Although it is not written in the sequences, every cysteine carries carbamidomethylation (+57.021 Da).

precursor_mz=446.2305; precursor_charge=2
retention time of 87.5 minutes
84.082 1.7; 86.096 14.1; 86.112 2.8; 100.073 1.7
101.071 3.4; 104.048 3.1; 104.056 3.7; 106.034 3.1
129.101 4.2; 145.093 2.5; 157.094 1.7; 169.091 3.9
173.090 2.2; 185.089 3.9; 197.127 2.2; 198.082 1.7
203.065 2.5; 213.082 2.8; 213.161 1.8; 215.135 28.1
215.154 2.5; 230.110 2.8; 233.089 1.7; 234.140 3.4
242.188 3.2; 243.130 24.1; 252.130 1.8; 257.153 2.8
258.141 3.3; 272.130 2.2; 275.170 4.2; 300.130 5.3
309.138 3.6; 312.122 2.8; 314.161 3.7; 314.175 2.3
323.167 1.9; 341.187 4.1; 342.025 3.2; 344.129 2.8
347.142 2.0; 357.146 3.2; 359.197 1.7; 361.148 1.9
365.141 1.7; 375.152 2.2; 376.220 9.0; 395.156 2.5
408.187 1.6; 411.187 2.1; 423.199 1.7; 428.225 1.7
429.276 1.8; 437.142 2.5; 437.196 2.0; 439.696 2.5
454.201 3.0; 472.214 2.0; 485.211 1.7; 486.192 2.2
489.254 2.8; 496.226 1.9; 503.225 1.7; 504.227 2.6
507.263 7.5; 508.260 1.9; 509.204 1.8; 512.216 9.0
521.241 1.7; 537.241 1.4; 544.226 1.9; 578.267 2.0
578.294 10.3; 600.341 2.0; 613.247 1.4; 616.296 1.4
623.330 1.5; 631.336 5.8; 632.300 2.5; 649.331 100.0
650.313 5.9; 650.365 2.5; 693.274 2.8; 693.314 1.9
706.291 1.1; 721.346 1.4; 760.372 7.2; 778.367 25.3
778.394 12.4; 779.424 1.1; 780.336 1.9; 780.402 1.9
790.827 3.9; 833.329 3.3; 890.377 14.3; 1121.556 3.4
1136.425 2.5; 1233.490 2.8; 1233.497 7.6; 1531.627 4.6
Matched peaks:
- y(2)+ +QK, 275.170
- y(3)+ +T, 376.220
- y(4)+ +M, 507.263
- y(5)+ +A, 578.294
- y(6)+ +A, 649.331
- y(7)+ +E, 778.367
- b(2)+ +IE, 243.130
- b(3)+ +A, 314.175
- y(1)-H2O+, 129.101
- y(2)-NH3+, 258.141
- y(3)-NH3+, 359.197
- y(4)-H2O+, 489.254
- y(6)-H2O+, 631.336
- y(6)-NH3+, 632.300
- y(7)-H2O+, 760.372
- a(2)+, 215.135
- immonium K-NH3, 84.082
- immonium L/I, 86.096
- immonium Q, 101.071
Putative IDs:
1. IEAAMTQK (99%)
Modified residues: none
Elemental formula: C37H66N10O13S
Error: -7.5 ppm
Matched intensity: 53%
Bond coverage: 6 of 7
Organism: Helicobacter pylori
Order not fixed by the main ion series: Q7-K8

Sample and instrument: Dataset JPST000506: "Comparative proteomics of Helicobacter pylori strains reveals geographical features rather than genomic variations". Proteins were cut into peptides with trypsin.